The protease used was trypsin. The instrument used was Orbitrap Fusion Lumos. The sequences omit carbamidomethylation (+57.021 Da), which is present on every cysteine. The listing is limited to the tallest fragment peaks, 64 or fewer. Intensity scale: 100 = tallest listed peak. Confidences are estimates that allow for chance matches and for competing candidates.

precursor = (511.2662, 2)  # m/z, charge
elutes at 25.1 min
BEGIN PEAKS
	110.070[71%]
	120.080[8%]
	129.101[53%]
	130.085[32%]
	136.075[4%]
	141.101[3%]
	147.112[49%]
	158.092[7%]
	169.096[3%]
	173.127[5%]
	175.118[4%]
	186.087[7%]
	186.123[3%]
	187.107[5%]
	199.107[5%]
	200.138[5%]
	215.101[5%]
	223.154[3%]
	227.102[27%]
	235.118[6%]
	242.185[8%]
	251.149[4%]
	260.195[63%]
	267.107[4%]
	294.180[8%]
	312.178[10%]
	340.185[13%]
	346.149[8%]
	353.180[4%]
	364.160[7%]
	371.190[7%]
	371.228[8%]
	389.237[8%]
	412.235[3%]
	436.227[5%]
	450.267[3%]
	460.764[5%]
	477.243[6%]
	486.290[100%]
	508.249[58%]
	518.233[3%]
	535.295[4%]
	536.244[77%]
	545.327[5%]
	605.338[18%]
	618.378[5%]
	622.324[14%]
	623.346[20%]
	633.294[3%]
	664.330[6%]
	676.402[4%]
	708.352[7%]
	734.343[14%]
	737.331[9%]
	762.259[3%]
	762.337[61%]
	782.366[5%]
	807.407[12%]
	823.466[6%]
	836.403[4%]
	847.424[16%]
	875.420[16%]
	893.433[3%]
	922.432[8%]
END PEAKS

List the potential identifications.
(pyro)-QSSLHPEIK (99%)

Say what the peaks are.
110.070,imm H
129.101,y1-H2O
130.085,y1-NH3
147.112,y1
199.107,PE-CO internal
223.154,LH-CO internal
227.102,PE internal
235.118,HP internal
242.185,y2-H2O
251.149,LH internal
260.195,y2
312.178,y5^2
340.185,PEI internal
346.149,HPE-H2O internal
364.160,HPE internal
371.228,y3-H2O
389.237,y3
412.235,y7^2
477.243,LHPE internal
486.290,y4
508.249,a5
518.233,b5-H2O
536.244,b5
605.338,y5-H2O
623.346,y5
633.294,b6
734.343,a7
762.337,b7
823.466,y7
847.424,a8
875.420,b8
Probably co-isolated: VDGQSVFNR [z=2] - y1 175.118, b2 215.101, y3 436.227, y4 535.295, y5 622.324, y7 807.407, y8 922.432